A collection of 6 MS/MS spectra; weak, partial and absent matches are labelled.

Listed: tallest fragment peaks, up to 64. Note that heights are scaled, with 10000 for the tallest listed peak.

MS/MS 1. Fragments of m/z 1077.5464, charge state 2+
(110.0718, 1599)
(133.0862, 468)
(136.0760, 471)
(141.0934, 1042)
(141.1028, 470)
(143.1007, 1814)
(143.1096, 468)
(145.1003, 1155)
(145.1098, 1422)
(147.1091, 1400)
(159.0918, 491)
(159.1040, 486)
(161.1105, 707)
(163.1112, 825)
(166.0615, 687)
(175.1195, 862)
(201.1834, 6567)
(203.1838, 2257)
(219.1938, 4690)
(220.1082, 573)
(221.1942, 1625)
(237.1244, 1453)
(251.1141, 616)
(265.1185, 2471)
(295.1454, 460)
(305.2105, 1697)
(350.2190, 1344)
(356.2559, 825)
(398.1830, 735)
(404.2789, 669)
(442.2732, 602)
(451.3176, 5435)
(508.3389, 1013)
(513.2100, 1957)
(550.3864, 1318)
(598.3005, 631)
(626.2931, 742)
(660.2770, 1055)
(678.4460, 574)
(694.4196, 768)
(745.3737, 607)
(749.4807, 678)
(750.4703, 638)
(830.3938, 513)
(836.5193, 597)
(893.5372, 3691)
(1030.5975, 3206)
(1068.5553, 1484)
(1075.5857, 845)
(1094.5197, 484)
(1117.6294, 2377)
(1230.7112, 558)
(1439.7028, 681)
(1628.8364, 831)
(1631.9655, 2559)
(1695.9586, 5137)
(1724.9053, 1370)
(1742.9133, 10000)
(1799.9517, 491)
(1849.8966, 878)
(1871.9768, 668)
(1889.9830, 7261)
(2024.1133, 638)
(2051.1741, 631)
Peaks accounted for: 451.3176 (y1+ +K[iTRAQ8plex]), 1068.5553 (y5+), 442.2732 (b1+ +[iTRAQ8plex]-H), 830.3938 (b5+), 110.0718 (H immonium), 159.0918 (W immonium), 305.2105 (cleaved tag)
Peptide candidates:
1. [iTRAQ8plex]-HGTDDGVVWMNWK[iTRAQ8plex] at M+1: 0.45
Neutral mass: 2153.078 Da (M+1 peak)

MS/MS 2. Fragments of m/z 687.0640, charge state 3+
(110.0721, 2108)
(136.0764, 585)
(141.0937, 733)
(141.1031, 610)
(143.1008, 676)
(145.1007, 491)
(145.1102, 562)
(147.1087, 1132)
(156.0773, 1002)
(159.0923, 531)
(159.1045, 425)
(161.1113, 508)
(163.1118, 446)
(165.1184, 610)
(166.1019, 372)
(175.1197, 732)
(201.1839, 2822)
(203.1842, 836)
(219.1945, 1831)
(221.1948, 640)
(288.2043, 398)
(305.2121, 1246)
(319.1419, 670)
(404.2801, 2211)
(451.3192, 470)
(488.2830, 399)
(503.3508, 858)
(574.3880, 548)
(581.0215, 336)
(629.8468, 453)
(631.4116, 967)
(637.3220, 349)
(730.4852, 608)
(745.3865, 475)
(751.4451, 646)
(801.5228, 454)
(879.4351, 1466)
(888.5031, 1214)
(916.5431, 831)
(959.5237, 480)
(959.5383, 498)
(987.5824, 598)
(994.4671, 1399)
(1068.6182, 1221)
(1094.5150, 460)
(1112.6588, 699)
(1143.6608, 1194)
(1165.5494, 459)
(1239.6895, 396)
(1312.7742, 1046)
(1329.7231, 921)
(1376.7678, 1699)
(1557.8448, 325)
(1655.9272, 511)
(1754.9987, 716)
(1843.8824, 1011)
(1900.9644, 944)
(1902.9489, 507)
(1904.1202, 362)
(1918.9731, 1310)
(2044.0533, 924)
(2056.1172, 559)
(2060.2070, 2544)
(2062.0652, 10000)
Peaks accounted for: 156.0773 (y1+ +H), 319.1419 (y2+ +Y), 751.4451 (y3+ +K[iTRAQ8plex]), 888.5031 (y4+ +H), 959.5383 (y5+ +A), 1143.6608 (y7+ +AL), 629.8468 (y8++ +N[Deamidated]), 1329.7231 (y9+ +A), 1655.9272 (y13+), 404.2801 (b1+ +[iTRAQ8plex]-V), 503.3508 (b2+ +V), 574.3880 (b3+ +A), 631.4116 (b4+ +G), 730.4852 (b5+ +V), 801.5228 (b6+ +A), 916.5431 (b7+ +N[Deamidated]), 987.5824 (b8+ +A), 1904.1202 (b13+), 110.0721 (H immonium), 136.0764 (Y immonium), 305.2121 (cleaved tag)
Peptide candidates:
1. [iTRAQ8plex]-VVAGVAN[Deamidated]ALAHK[iTRAQ8plex]YH: 0.99
Mods: an iTRAQ 8-plex tag on the N-terminus, deamidation on N7 and an iTRAQ 8-plex tag on K12 | Theoretical neutral mass: 2058.1836 Da | Neutral mass: 2058.170 Da

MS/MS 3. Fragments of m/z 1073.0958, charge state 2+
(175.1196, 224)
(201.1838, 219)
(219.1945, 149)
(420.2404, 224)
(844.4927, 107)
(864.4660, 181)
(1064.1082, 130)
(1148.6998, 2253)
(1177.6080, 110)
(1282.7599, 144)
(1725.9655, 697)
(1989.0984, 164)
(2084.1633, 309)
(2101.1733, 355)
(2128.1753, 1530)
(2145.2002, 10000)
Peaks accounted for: 175.1196 (y1+ +R), 1282.7599 (y11+), 1725.9655 (y15+), 420.2404 (b1+ +[iTRAQ8plex]-D), 1177.6080 (b8+), 2145.2002 (prec+)
Peptide candidates:
1. [iTRAQ8plex]-DETVNSNIPTNLRVLR: 0.90
Mods: an iTRAQ 8-plex tag on the N-terminus | Theoretical neutral mass: 2144.1856 Da | Neutral mass: 2144.177 Da

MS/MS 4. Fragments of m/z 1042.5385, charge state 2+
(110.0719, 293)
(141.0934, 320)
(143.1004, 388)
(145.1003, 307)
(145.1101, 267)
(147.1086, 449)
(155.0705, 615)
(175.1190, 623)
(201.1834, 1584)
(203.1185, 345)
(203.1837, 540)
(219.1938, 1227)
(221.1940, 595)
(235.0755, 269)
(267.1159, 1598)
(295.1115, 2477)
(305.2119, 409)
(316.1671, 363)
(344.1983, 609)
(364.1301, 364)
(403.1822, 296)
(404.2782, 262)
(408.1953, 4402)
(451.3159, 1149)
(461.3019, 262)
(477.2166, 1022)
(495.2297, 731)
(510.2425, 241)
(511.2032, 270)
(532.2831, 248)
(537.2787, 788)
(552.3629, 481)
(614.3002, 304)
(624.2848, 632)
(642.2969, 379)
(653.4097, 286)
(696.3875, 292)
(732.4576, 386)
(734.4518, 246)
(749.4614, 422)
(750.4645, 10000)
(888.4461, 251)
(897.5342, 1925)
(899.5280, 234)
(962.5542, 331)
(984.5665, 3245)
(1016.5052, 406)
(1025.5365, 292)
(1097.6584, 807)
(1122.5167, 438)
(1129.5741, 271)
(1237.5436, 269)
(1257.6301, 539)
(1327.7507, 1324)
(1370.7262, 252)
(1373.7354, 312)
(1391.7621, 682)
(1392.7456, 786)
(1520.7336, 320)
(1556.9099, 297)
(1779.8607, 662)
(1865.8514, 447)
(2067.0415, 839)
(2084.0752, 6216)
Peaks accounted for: 175.1190 (y1+ +R), 537.2787 (y4+ +FTN), 1122.5167 (y9+), 1237.5436 (y10+ +D), 1520.7336 (y13+ +GLI), 734.4518 (b4+), 2084.0752 (prec+), 305.2119 (cleaved tag)
Peptide candidates:
1. MK[iTRAQ8plex]GLIDEVNQDFTNR: 0.80
Neutral mass: 2083.062 Da

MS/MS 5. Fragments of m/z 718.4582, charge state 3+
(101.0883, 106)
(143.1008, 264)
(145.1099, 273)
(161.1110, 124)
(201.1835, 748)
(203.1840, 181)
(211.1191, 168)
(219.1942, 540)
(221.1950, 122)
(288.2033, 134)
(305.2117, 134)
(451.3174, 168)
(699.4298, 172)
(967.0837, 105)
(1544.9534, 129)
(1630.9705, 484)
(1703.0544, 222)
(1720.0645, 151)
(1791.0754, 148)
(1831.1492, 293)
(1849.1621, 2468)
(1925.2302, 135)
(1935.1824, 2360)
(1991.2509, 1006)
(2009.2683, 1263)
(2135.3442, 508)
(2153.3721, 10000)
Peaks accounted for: 451.3174 (y1+ +K[iTRAQ8plex]), 1703.0544 (b11+), 211.1191 (b2-NH3+), 2153.3721 (prec+), 305.2117 (cleaved tag)
Peptide candidates:
1. ARPAK[iTRAQ8plex]AAATQK[iTRAQ8plex]K[iTRAQ8plex]: 0.60
Neutral mass: 2152.353 Da

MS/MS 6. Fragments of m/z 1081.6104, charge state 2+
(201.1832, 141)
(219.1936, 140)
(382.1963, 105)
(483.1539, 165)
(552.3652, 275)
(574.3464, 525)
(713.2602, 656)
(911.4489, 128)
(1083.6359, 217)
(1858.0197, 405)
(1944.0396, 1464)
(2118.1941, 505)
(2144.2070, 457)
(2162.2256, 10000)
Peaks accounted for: 911.4489 (y9+), 574.3464 (b3-NH3+), 2162.2256 (prec+)
Peptide candidates:
1. TGK[iTRAQ8plex]EK[iTRAQ8plex]VTSGSTTTTR: 0.60
Neutral mass: 2161.206 Da

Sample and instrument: The material is from Homo sapiens. Enzyme: trypsin. Source instrument: Q Exactive. Multiply charged fragments may be listed at their singly charged m/z, since the data were charge-deconvoluted.